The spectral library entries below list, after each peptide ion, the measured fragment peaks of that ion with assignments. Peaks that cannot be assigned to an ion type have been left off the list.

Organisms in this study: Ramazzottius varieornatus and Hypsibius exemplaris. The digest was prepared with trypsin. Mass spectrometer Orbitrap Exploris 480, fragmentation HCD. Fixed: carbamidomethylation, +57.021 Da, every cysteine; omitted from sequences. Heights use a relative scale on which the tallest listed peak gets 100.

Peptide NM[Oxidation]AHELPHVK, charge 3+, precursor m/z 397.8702
129.102 33 y1-H2O
130.086 28 y1-NH3
147.113 41 y1
198.088 9 b2-CH4SO
240.650 49 y4++
246.181 36 y2
262.086 16 b2
334.188 14 internal-PHV
338.145 11 internal-AHE
352.709 9 y6-H2O++
383.240 35 y3
430.243 74 y7++
462.284 7 y4-H2O
465.763 29 y8++
470.185 10 b4
480.293 100 y4
507.278 7 y9-CH4SO++
539.280 9 y9++
593.374 12 y5
599.223 14 b5
712.312 7 b6
722.422 27 y6
Estimated confidence: 0.99